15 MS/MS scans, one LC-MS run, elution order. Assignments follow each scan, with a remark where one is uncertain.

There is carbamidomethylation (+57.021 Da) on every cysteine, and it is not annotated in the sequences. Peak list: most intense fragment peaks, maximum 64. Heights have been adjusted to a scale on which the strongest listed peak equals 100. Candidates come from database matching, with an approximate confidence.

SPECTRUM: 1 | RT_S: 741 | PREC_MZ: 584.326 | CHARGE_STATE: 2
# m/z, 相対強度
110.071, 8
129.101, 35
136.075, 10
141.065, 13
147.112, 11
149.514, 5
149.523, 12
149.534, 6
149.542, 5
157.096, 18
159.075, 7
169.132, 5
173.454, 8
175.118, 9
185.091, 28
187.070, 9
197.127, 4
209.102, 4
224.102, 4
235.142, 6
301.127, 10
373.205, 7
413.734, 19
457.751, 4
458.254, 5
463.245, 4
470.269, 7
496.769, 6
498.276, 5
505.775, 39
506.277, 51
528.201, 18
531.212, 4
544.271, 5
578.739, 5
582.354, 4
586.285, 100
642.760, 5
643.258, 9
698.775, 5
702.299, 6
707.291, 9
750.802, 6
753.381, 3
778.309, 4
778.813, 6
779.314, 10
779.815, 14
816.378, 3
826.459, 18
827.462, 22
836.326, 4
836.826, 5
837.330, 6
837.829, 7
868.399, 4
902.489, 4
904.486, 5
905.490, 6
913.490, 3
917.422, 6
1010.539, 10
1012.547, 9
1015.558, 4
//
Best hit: GVPSPVKEPEK as its M+1 isotope [99%]
Mods: none
Monoisotopic mass: 1165.6343 Da
Share of listed intensity explained: 35%
Bonds covered: 5 of 10
What each peak is: 129.101 a2 | 147.112 y1 | 157.096 b2 | 373.205 y3 | 413.734 y7++ | 496.769 y9-H2O++ | 505.775 y9++ | 506.277 y9++ M+1 | 826.459 y7 | 827.462 y7 M+1 | 913.490 y8 | 1010.539 y9

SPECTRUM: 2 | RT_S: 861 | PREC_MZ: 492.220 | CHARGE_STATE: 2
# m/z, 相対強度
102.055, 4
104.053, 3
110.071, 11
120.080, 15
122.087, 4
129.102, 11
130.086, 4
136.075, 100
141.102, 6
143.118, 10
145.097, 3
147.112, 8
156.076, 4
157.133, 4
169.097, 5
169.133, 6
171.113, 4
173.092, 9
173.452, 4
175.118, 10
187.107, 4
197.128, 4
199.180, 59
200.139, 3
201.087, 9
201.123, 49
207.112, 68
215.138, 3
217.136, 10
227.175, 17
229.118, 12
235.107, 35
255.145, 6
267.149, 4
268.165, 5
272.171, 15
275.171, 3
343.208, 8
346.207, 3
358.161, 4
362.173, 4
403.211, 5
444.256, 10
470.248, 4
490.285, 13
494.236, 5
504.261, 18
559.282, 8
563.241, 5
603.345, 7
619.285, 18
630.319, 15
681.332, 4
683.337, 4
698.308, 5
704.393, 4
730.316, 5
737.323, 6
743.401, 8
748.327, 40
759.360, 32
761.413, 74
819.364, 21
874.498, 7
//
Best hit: YAEDTMPR as its M+1 isotope [99%]
Mods: none
Monoisotopic mass: 981.4226 Da
Share of listed intensity explained: 40%
Bonds covered: 7 of 7
What each peak is: 102.055 E immonium | 104.053 M immonium | 136.075 Y immonium | 175.118 y1 | 207.112 a2 | 235.107 b2 | 255.145 y2-NH3 | 272.171 y2 | 403.211 y3 | 504.261 y4 | 619.285 y5 | 730.316 y6-H2O | 748.327 y6 | 819.364 y7

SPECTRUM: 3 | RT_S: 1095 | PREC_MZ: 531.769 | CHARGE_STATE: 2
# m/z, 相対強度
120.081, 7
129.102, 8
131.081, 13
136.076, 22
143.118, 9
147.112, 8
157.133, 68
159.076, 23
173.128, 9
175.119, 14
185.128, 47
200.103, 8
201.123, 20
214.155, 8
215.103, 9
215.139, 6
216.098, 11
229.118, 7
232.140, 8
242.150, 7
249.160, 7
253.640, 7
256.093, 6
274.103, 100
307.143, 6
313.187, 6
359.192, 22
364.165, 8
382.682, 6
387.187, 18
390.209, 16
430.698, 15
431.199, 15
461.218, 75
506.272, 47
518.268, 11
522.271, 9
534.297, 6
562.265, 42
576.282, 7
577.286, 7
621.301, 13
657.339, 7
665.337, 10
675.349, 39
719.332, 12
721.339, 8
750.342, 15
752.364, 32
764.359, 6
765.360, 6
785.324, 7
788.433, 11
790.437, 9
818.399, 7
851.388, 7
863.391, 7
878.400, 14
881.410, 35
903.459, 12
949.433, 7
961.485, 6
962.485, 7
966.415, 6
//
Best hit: TGDILTPGCK as its M+1 isotope [99%]
Mods: only the fixed ones
Monoisotopic mass: 1060.5223 Da
Share of listed intensity explained: 39%
Bonds covered: 8 of 9
What each peak is: 129.102 y1-H2O | 131.081 a2 | 147.112 y1 | 159.076 b2 | 256.093 b3-H2O | 274.103 b3 | 307.143 y2 | 359.192 a4 | 364.165 y3 | 387.187 b4 | 461.218 y4 | 562.265 y5 | 657.339 y6-H2O | 675.349 y6 | 788.433 y7 | 903.459 y8

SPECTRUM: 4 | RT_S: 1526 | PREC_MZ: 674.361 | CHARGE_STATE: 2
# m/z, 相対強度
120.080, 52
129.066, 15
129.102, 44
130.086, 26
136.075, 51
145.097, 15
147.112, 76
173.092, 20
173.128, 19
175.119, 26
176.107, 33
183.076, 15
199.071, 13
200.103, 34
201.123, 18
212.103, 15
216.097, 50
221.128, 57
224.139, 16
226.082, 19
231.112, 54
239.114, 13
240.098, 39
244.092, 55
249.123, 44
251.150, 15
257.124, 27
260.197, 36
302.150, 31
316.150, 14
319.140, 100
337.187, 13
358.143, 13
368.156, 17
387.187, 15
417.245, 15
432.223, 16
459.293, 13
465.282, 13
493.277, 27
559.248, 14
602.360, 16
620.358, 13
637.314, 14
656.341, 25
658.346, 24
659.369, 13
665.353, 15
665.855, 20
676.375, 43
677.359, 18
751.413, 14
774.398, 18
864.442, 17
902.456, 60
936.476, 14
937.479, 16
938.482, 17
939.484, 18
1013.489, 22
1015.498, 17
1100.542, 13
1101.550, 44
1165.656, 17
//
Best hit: QQQQQTMTLLK as its M+1 isotope [60%]; alternatively another sequence or form [40%]
What each peak is: 129.102 y1-H2O | 130.086 y1-NH3 | 147.112 y1 | 239.114 b2-H2O | 240.098 b2-NH3 | 257.124 b2 | 260.197 y2 | 368.156 b3-NH3 | 665.353 p-NH3++ | 665.855 p-NH3++ M+1

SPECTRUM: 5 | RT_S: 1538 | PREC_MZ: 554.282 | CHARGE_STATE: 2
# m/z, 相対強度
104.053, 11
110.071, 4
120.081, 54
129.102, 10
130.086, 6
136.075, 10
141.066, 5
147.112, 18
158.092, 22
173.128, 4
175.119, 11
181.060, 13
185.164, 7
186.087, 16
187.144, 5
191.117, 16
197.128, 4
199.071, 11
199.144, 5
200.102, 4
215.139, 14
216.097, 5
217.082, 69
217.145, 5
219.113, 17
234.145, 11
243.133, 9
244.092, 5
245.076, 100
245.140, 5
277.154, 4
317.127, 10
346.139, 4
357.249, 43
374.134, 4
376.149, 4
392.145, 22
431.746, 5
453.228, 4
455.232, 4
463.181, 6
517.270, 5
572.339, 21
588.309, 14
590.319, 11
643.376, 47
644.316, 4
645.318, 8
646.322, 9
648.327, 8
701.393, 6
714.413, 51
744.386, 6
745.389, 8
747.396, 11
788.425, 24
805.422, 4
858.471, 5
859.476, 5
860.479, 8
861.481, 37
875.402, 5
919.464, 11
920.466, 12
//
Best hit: DEFAASQPLK as its M+2 isotope [99%]
Mods: none
Monoisotopic mass: 1104.5451 Da
Share of listed intensity explained: 58%
Bonds covered: 6 of 9
What each peak is: 120.081 F immonium | 129.102 y1-H2O | 130.086 y1-NH3 | 147.112 y1 | 191.117 internal FA-CO | 216.097 internal SQ | 217.082 a2 | 219.113 internal FA | 245.076 b2 | 357.249 y3 | 374.134 b3-H2O | 392.145 b3 | 463.181 b4 | 572.339 y5 | 643.376 y6 | 714.413 y7 | 861.481 y8

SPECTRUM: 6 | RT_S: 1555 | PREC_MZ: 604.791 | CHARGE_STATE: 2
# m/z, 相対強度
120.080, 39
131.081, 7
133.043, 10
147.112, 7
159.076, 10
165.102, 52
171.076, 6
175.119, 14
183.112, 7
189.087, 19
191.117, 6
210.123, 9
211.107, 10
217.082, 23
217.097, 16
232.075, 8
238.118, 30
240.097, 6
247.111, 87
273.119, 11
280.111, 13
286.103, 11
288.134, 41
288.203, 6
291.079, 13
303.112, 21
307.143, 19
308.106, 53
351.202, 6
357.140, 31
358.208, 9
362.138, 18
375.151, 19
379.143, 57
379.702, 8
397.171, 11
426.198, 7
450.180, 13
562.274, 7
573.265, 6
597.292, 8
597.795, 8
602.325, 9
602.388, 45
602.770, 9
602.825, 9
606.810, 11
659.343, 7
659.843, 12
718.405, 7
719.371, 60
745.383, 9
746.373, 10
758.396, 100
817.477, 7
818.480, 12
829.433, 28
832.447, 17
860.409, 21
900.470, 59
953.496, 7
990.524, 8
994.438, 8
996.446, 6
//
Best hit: FCAAPVQVCR as its M+1 isotope [99%]
Mods: only the fixed ones
Monoisotopic mass: 1206.5638 Da
Share of listed intensity explained: 34%
Bonds covered: 5 of 9
What each peak is: 120.080 F immonium | 133.043 C(cam) immonium | 175.119 y1 | 280.111 a2 | 303.112 internal CAA | 308.106 b2 | 379.143 b3 | 379.702 y6++ | 450.180 b4 | 562.274 y4 | 758.396 y6 | 829.433 y7 | 900.470 y8

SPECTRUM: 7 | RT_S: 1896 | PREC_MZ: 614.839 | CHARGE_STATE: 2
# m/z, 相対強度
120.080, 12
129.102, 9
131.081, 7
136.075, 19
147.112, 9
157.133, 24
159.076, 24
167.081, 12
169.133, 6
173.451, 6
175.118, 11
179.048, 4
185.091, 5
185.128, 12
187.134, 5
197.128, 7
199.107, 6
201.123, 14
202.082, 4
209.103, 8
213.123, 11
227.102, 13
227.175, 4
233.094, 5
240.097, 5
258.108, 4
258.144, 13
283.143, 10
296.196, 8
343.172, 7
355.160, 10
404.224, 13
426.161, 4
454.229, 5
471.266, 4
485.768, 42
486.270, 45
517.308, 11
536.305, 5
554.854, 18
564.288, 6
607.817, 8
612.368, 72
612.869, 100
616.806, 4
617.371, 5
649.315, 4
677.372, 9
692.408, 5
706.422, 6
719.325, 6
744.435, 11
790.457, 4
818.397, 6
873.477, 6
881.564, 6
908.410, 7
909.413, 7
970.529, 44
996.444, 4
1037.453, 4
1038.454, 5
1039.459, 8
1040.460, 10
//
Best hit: SAVPEQVLGATR as its M+1 isotope [99%]
Mods: none
Monoisotopic mass: 1226.6619 Da
Share of listed intensity explained: 31%
Bonds covered: 7 of 11
What each peak is: 131.081 a2 | 159.076 b2 | 175.118 y1 | 258.144 b3 | 355.160 internal PEQ | 404.224 y4 | 454.229 internal VPEQ | 485.768 y9++ | 486.270 y9++ M+1 | 517.308 y5 | 744.435 y7 | 873.477 y8 | 970.529 y9

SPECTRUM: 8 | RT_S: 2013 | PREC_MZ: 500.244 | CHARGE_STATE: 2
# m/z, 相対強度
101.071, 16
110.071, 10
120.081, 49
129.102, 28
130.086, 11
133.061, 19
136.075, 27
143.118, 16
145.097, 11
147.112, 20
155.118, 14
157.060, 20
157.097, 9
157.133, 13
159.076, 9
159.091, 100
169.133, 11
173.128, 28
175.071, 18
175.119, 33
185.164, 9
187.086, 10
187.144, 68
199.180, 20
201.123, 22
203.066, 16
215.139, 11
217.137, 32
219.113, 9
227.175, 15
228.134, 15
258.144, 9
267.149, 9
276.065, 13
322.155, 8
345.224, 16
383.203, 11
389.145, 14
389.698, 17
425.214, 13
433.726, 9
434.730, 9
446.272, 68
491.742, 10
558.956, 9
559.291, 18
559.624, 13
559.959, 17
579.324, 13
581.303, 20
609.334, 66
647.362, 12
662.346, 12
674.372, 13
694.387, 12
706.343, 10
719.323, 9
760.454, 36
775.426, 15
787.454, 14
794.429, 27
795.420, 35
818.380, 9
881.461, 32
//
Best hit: SDWYTAVR as its M+2 isotope [98%]
Mods: none
Monoisotopic mass: 996.4665 Da
Share of listed intensity explained: 32%
Bonds covered: 5 of 7
What each peak is: 136.075 Y immonium | 159.091 W immonium | 175.071 a2 | 175.119 y1 | 203.066 b2 | 345.224 y3 | 389.145 b3 | 389.698 y6-NH3++ | 446.272 y4 | 609.334 y5 | 795.420 y6

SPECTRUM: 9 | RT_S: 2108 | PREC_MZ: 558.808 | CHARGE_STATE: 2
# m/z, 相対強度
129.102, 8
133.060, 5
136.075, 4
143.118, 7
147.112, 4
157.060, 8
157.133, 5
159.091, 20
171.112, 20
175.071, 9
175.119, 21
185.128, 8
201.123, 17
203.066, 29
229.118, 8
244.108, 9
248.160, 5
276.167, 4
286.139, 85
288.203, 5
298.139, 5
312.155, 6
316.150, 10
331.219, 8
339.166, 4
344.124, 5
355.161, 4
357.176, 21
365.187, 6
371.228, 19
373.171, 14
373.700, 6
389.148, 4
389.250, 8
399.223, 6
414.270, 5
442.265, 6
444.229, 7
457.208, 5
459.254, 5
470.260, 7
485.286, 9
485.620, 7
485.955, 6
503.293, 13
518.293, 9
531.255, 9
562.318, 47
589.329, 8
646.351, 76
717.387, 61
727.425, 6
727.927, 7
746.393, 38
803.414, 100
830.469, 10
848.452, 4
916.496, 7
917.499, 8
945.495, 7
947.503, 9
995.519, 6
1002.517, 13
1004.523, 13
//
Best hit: IGDLAGAELTR as its M+1 isotope [99%]
Mods: none
Monoisotopic mass: 1114.5982 Da
Share of listed intensity explained: 42%
Bonds covered: 10 of 10
What each peak is: 143.118 a2 | 171.112 b2 | 175.119 y1 | 276.167 y2 | 286.139 b3 | 357.176 internal GDLA | 371.228 a4 | 389.250 y3 | 399.223 b4 | 442.265 a5 | 470.260 b5 | 518.293 y4 | 589.329 y5 | 646.351 y6 | 717.387 y7 | 830.469 y8 | 945.495 y9 | 1002.517 y10

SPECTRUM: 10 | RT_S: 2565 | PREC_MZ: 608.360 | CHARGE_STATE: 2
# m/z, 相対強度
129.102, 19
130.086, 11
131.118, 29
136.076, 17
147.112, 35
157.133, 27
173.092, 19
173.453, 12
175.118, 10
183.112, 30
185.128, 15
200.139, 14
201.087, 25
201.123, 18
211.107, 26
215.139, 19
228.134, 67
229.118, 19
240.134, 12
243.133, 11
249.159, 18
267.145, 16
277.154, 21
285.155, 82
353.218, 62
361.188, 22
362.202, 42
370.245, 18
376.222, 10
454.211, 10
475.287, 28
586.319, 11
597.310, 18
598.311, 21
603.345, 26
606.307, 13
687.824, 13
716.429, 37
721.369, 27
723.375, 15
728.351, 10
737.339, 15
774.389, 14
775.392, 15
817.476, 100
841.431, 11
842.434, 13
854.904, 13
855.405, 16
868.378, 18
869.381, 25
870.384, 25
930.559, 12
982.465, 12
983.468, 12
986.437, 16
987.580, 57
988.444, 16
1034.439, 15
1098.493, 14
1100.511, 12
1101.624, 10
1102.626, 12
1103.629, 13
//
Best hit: LNGLTLQLSQK as its M+1 isotope [99%]
Mods: none
Monoisotopic mass: 1213.7030 Da
Share of listed intensity explained: 48%
Bonds covered: 9 of 10
What each peak is: 129.102 y1-H2O | 130.086 y1-NH3 | 147.112 y1 | 183.112 internal LS-H2O | 200.139 a2 | 201.123 internal LS | 211.107 b2-NH3 | 215.139 internal LT | 228.134 b2 | 267.145 b3-H2O | 285.155 b3 | 362.202 y3 | 475.287 y4 | 586.319 y5-NH3 | 603.345 y5 | 716.429 y6 | 817.476 y7 | 930.559 y8 | 987.580 y9 | 1101.624 y10 | 1102.626 y10 M+1 | 1103.629 y10 M+2

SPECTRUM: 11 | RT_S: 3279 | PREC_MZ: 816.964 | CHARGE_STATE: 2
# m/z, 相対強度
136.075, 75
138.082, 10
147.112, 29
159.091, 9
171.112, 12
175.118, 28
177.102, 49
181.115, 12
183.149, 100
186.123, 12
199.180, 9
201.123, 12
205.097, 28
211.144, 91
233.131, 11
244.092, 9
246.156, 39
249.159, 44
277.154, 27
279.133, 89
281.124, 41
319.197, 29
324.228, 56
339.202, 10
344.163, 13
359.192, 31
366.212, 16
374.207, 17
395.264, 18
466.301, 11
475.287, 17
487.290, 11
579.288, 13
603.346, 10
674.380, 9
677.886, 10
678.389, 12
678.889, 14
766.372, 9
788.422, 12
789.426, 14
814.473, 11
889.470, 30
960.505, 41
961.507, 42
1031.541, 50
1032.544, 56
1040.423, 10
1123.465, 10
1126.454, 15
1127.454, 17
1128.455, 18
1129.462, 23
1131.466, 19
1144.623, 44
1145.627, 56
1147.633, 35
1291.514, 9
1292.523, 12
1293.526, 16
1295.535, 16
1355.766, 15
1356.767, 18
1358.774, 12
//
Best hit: YLPILAATNAQGVTAK as its M+2 isotope [99%]
Mods: none
Monoisotopic mass: 1629.9090 Da
Share of listed intensity explained: 45%
Bonds covered: 12 of 15
What each peak is: 136.075 Y immonium | 147.112 y1 | 201.123 y2-NH3 | 249.159 a2 | 277.154 b2 | 319.197 y3 | 324.228 internal LPI | 374.207 b3 | 395.264 internal PILA | 466.301 internal PILAA | 475.287 y5 | 487.290 b4 | 603.346 y6 | 674.380 y7 | 677.886 y14++ | 678.389 y14++ M+1 | 678.889 y14++ M+2 | 788.422 y8 | 789.426 y8 M+1 | 889.470 y9 | 960.505 y10 | 961.507 y10 M+1 | 1031.541 y11 | 1032.544 y11 M+1 | 1144.623 y12 | 1145.627 y12 M+1

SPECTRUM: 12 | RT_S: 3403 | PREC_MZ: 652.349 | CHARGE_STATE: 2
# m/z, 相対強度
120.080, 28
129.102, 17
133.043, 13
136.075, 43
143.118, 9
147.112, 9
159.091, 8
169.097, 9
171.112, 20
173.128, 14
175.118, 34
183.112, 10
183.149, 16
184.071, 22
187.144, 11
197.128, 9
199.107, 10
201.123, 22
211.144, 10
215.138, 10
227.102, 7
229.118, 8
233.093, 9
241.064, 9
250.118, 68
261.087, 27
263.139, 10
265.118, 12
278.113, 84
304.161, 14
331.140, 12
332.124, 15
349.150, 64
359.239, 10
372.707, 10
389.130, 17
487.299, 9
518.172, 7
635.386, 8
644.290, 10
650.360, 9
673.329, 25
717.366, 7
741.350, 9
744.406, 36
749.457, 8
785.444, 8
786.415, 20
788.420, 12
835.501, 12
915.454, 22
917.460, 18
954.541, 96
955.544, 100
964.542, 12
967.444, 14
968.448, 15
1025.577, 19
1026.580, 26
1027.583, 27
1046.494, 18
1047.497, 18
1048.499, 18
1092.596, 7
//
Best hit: NYAPLPVMLER as its M+1 isotope [99%]
Mods: none
Monoisotopic mass: 1301.6802 Da
Share of listed intensity explained: 56%
Bonds covered: 5 of 10
What each peak is: 136.075 Y immonium | 169.097 internal AP | 175.118 y1 | 183.149 internal PL-CO | 197.128 internal PV | 211.144 internal PL | 250.118 a2 | 261.087 b2-NH3 | 278.113 b2 | 304.161 y2 | 331.140 b3-H2O | 332.124 b3-NH3 | 349.150 b3 | 372.707 y6++ | 744.406 y6 | 954.541 y8 | 955.544 y8 M+1 | 1025.577 y9 | 1026.580 y9 M+1 | 1027.583 y9 M+2

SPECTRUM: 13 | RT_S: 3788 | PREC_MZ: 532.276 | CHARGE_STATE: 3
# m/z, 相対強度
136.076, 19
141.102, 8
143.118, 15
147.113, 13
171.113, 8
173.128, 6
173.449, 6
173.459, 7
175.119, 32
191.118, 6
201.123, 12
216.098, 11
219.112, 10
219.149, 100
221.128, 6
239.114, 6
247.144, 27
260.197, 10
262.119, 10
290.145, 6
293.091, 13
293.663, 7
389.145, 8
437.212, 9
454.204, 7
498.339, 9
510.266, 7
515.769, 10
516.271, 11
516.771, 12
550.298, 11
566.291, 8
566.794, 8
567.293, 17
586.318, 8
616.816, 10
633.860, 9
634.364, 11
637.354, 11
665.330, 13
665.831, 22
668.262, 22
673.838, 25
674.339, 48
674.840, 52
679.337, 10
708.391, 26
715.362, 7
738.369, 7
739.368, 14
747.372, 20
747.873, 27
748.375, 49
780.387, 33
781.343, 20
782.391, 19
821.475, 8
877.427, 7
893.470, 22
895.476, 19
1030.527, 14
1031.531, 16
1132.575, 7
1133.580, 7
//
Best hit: VFNTTHLTELFDR as its M+2 isotope [99%]
Mods: none
Monoisotopic mass: 1591.7995 Da
Share of listed intensity explained: 63%
Bonds covered: 12 of 12
What each peak is: 175.119 y1 | 219.112 y3++ | 219.149 a2 | 247.144 b2 | 290.145 y2 | 437.212 y3 | 454.204 internal NTTH | 515.769 y8++ | 516.271 y8++ M+1 | 516.771 y8++ M+2 | 550.298 y4 | 566.291 y9++ | 566.794 y9++ M+1 | 567.293 y9++ M+2 | 616.816 y10++ | 665.330 y11-NH3++ | 665.831 y11-NH3++ M+1 | 673.838 y11++ | 674.339 y11++ M+1 | 674.840 y11++ M+2 | 679.337 y5 | 738.369 y12-H2O++ | 747.372 y12++ | 747.873 y12++ M+1 | 748.375 y12++ M+2 | 780.387 y6 | 893.470 y7 | 1030.527 y8 | 1031.531 y8 M+1

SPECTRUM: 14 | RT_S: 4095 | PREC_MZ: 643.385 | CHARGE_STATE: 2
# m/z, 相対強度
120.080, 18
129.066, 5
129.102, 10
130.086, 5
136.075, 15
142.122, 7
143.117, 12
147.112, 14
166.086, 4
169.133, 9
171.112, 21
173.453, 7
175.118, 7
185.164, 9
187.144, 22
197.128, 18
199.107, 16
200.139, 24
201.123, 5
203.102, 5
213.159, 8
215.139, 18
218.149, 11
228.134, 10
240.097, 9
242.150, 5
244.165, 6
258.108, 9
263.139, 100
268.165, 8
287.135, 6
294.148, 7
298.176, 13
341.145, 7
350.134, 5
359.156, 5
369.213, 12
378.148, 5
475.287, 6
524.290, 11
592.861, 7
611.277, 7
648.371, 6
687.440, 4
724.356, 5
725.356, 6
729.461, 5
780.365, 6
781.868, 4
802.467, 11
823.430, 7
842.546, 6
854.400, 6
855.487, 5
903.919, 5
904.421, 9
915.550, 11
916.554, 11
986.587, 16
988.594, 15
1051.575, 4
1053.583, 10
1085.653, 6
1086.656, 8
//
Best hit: SPLALARLWTR as its M+2 isotope [60%]; alternatively another sequence or form [40%]
What each peak is: 175.118 y1 | 298.176 b3 | 369.213 b4 | 802.467 y6 | 915.550 y7 | 916.554 y7 M+1 | 986.587 y8

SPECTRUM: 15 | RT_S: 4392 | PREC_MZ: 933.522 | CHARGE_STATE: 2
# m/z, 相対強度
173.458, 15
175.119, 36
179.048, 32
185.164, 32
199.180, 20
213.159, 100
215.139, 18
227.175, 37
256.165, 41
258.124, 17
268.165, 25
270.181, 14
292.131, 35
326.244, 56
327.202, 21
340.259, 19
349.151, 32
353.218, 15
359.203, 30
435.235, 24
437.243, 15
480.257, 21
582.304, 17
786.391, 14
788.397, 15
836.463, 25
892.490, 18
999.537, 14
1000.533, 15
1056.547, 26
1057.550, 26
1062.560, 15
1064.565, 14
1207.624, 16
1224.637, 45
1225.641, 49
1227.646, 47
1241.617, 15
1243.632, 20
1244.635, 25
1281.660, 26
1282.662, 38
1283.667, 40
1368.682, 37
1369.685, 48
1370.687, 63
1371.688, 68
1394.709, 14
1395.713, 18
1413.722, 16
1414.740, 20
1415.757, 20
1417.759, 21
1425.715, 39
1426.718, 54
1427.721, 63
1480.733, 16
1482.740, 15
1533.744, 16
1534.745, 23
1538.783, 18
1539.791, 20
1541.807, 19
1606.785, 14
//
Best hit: VLILGSGPAGYTAAIYAAR as its M+2 isotope [99%]
Mods: none
Monoisotopic mass: 1863.0254 Da
Share of listed intensity explained: 57%
Bonds covered: 10 of 18
What each peak is: 175.119 y1 | 185.164 a2 | 213.159 b2 | 256.165 internal AAI | 292.131 internal AGY | 326.244 b3 | 340.259 internal LIL | 480.257 y4 | 836.463 y8 | 1056.547 y10 | 1057.550 y10 M+1 | 1224.637 y12 | 1225.641 y12 M+1 | 1281.660 y13 | 1282.662 y13 M+1 | 1283.667 y13 M+2 | 1368.682 y14 | 1369.685 y14 M+1 | 1370.687 y14 M+2 | 1371.688 y14 M+3 | 1425.715 y15 | 1426.718 y15 M+1 | 1427.721 y15 M+2 | 1538.783 y16 | 1539.791 y16 M+1

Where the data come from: For digestion, trypsin was used. Mass spectrometer: Orbitrap Fusion. Fragmentation method: HCD.